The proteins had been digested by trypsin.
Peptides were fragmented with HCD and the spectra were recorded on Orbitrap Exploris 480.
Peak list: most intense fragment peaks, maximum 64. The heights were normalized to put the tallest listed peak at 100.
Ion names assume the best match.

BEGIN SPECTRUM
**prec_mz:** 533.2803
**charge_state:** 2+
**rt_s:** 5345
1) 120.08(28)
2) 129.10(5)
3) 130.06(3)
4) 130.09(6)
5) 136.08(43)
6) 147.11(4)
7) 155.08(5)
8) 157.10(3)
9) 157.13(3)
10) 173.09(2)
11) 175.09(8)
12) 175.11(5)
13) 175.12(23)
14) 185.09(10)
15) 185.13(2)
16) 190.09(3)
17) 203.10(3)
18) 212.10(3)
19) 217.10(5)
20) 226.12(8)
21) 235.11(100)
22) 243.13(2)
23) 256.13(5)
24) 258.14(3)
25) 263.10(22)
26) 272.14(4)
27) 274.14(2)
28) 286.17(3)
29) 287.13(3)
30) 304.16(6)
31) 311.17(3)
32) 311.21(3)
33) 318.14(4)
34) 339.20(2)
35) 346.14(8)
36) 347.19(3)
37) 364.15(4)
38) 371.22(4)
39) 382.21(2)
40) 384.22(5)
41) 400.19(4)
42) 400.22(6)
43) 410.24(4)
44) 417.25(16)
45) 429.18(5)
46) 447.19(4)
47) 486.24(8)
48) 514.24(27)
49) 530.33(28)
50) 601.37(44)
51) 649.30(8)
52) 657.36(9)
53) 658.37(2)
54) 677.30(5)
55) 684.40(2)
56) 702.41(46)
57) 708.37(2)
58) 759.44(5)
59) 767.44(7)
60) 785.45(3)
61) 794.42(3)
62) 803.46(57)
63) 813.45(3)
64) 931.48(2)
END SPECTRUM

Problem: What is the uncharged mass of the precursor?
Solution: The expression (m/z − 1.00728) × 2 evaluates to 1064.546 Da.

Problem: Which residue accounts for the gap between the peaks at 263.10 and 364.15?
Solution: The match is threonine (T): gap 101.05, residue mass 101.05.

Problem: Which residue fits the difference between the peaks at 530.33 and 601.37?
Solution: The difference is 71.04, which corresponds to alanine (A), residue mass 71.04.

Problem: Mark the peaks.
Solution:
y1	175.12
y2	304.16
y3	417.25
y4	530.33
y5	601.37
y6	702.41
y7	803.46
b2	263.10
b3	364.15
y2-NH3	287.13
y3-NH3	400.22
y6-H2O	684.40
y7-H2O	785.45
b3-H2O	346.14
b4-H2O	447.19
a2	235.11
TA-H2O internal	155.08
AI-CO internal	157.13
TA internal	173.09
TT-CO internal	175.11
TT-H2O internal	185.09
AI internal	185.13
TT internal	203.10
LE internal	243.13
TTA-H2O internal	256.13
TTA internal	274.14
TAI internal	286.17
immonium F	120.08

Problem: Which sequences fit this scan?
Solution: DFTTAILER (0.99)
Probably co-isolated: RDQNYPGAIAIHHPNVAEK [z=4] - y1 147.11, b2 272.14, y3 347.19, b4 514.24, y6 657.36, b5 677.30, y7 794.42, y8 931.48